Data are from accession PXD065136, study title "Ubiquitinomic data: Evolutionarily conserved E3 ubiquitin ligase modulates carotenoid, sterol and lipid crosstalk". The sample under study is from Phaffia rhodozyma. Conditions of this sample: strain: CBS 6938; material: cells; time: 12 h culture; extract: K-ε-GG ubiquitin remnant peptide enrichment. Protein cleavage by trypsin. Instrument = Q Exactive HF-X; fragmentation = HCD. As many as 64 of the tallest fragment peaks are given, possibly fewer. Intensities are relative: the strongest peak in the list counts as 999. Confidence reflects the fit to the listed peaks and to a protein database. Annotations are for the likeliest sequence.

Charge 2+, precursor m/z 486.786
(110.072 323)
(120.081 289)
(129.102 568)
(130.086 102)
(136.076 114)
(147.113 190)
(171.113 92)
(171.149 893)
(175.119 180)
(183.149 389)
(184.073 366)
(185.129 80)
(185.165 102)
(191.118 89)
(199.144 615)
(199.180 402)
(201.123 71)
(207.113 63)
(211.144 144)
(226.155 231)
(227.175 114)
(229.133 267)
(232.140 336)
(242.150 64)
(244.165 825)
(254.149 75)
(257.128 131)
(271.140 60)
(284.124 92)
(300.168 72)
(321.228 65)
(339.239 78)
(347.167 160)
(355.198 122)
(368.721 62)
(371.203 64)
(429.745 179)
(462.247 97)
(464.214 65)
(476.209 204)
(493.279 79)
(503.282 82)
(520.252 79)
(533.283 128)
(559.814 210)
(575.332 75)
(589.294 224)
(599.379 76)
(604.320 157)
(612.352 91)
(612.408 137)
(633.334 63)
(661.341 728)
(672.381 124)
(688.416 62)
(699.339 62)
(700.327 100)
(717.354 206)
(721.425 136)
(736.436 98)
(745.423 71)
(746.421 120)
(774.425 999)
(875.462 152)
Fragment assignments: {"a2": 171.149, "y1": 175.119, "b2": 199.144, "internal LGA": 242.150, "y3": 462.247, "y4": 533.283, "y5": 604.320, "y6": 661.341, "y7": 774.425}
Ranking:
#1 VVLGAATWR: very high
Modified residues: none | Molecular formula: C45H73N13O11 | Theoretical neutral mass: 971.5553 Da | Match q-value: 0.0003 | Organism: Phaffia rhodozyma | Neutral mass: 971.557 Da
Another precursor seems to contribute: KPLPDAVHILEPK/3 at m/z 486.29, with y1 147.113, b2 226.155, y2 244.165, b3 339.239, y5 599.379, b7 721.425, y6 736.436